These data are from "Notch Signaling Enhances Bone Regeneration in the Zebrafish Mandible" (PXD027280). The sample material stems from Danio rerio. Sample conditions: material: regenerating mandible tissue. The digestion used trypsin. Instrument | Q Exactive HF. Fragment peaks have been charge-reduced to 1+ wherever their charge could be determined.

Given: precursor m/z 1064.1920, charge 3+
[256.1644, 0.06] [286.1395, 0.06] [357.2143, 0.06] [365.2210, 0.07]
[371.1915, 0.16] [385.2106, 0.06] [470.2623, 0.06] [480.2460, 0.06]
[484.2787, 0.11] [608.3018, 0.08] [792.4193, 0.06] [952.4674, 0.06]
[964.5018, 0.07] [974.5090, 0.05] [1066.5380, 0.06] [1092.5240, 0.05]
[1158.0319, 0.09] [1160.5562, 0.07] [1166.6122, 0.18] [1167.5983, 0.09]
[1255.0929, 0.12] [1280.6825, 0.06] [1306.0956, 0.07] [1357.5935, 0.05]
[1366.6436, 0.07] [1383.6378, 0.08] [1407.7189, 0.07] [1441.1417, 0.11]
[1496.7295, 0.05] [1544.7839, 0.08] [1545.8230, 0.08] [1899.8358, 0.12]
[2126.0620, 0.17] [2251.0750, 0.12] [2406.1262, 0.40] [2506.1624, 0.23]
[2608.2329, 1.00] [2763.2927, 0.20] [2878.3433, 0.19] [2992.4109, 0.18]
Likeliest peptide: VVLDGVTTSDEC[+57.0215]QELHQITTTAALQDAFK (strong)
PTMs: carbamidomethylation on C12 | Elemental formula: C136H220N36O50S | Precursor mass error: +1.3 ppm | Matched intensity: 54% | Backbone bonds with an ion: 11 of 28 | Residues whose order the peaks leave open: L3-G5, S9-L15, H16-I18, T21-A22, A23-L24, A27-K29
Assignments:
  256.16 int(AAL)
  286.14 int(LDG)
  357.21 int(TAAL)
  365.22 y3
  371.19 int(QEL)
  385.21 int(VLDG)
  480.25 y4
  484.28 b5
  608.30 y5
  792.42 y7
  964.50 y9
  1166.61 y11
  1496.73 y27(2+)
  1544.78 y14
  2406.13 y21
  2608.23 y23
  2992.41 y27